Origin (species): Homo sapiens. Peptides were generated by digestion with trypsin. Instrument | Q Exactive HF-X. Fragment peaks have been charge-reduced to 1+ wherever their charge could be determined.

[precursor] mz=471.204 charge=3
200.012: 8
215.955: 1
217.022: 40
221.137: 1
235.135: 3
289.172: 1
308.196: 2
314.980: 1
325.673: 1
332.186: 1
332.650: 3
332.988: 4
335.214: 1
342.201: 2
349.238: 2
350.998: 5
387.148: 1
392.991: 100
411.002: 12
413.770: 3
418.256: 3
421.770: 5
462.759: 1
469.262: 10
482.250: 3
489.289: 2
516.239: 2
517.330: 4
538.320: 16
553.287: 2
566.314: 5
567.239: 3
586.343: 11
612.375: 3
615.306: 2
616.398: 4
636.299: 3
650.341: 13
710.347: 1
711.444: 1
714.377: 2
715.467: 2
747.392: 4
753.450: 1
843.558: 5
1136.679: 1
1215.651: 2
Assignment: S(+79.97)R(+6.02)GPT(+79.97)PPAM(+15.99)GPR(+6.02) - 90%
Mods: phosphorylation on S1, a heavy SILAC label on R2, phosphorylation on T5, oxidation on M9 and a heavy SILAC label on R12; Chemical formula: C39[13C]12H88N18O22P2S; Monoisotopic mass: 1410.5919 Da; Explained intensity: 16%; Bond coverage: 6 of 11; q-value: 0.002; Protein match: MAP7 domain-containing protein 1 (MAP7D1, Q3KQU3)
Fragment ions: 289.172 is b3-H3PO4 | 325.673 is y6^2 | 332.650 is b6-H3PO4^2 | 335.214 is y3 | 387.148 is b3 | 418.256 is y4-CH4SO | 482.250 is y4 | 489.289 is y5-CH4SO | 553.287 is y5 | 567.239 is b5-H3PO4 | 586.343 is y6-CH4SO | 650.341 is y6 | 747.392 is y7